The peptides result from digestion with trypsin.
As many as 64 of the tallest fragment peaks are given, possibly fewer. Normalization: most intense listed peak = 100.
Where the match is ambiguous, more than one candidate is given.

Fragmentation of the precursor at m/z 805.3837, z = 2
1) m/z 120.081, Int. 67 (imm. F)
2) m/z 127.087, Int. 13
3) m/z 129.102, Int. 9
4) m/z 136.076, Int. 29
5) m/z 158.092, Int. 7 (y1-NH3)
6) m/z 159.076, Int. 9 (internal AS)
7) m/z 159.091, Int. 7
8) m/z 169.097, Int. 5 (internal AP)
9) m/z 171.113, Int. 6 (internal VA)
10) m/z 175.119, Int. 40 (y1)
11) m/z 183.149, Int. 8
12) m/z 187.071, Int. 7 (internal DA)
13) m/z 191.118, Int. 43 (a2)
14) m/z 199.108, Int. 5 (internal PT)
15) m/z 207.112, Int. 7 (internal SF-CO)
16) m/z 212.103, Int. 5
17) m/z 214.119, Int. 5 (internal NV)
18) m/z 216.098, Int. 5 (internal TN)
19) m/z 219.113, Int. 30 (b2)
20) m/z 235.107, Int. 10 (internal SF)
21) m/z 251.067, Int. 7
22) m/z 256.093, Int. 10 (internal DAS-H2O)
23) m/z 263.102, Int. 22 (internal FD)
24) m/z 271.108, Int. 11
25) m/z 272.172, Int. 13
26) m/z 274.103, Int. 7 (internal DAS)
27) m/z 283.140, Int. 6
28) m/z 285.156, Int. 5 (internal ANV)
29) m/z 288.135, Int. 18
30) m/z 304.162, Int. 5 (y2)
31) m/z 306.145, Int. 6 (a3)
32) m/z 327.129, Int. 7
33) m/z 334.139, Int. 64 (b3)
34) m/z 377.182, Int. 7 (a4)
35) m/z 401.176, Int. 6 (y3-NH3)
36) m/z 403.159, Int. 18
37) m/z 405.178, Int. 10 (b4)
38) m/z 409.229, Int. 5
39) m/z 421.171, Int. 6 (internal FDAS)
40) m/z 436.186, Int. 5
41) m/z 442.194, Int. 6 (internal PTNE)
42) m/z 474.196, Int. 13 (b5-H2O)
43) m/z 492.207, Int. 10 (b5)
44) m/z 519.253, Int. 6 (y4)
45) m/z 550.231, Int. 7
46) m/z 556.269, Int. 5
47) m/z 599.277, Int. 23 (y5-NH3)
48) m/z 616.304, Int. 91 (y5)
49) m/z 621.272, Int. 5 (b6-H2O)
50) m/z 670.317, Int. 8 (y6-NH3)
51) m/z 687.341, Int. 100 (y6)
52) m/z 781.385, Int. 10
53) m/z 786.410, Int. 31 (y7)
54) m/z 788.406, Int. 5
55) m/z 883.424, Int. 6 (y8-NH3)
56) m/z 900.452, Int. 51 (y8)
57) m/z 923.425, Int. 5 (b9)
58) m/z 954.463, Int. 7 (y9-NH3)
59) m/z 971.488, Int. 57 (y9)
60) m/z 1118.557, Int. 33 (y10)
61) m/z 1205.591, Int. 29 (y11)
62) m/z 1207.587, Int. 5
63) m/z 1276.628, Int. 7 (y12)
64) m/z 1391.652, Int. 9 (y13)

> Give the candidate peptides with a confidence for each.
AFDASFANVAPTNER (confidence 0.99)

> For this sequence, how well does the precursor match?
With a calculated m/z of 805.3839, the error comes to -0.2 ppm.

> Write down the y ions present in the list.
y1, y2, y4, y5, y6, y7, y8, y9, y10, y11, y12 and y13.

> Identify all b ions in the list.
b2, b3, b4, b5 and b9.